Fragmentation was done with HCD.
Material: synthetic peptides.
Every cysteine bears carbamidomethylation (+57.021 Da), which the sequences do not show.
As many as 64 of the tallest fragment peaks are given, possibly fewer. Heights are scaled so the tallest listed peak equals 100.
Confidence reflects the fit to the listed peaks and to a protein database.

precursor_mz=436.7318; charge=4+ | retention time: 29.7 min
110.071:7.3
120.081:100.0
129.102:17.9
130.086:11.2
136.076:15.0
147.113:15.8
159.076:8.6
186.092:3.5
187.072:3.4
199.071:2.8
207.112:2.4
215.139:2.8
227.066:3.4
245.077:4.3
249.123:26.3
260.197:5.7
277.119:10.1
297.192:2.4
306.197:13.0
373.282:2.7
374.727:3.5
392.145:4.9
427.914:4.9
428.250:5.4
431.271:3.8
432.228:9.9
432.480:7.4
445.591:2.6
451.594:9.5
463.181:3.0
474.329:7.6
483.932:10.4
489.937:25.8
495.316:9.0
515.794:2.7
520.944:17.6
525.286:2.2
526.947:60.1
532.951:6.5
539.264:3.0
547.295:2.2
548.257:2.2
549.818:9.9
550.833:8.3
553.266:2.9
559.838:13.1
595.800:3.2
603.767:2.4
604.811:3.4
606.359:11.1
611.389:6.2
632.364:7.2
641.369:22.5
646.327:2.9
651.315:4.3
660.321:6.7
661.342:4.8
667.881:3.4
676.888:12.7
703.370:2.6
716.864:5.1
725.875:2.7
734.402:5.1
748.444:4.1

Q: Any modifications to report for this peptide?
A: No, nothing to report.

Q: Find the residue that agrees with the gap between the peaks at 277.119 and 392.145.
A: The gap is 115.026, which matches aspartate (D), residue mass 115.027.

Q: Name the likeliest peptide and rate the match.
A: FEDAYEKLHHTLIK - 99%

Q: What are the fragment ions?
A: 110.071 = imm(H), 120.081 = imm(F), 129.102 = y(1)-H2O+, 130.086 = y(1)-NH3+, 136.076 = imm(Y), 147.113 = y(1)+, 159.076 = int. DA-CO, 187.072 = int. DA, 215.139 = int. TL, 227.066 = int. ED-H2O, 245.077 = int. ED, 249.123 = a(2)+, 260.197 = y(2)+, 277.119 = b(2)+, 297.192 = y(5)-H2O++, 306.197 = y(5)++, 373.282 = y(3)+, 374.727 = y(6)++, 392.145 = b(3)+, 427.914 = y(10)+++, 428.250 = y(10)+++ isotope, 431.271 = y(7)++, 432.228 = p-H2O++++, 432.480 = p-NH3++++, 451.594 = y(11)+++, 463.181 = b(4)+, 474.329 = y(4)+, 489.937 = y(12)+++, 495.316 = y(8)++, 532.951 = y(13)+++, 550.833 = y(9)-H2O++, 559.838 = y(9)++, 611.389 = y(5)+, 632.364 = y(10)-H2O++, 641.369 = y(10)++, 667.881 = y(11)-H2O++, 676.888 = y(11)++, 734.402 = y(12)++, 748.444 = y(6)+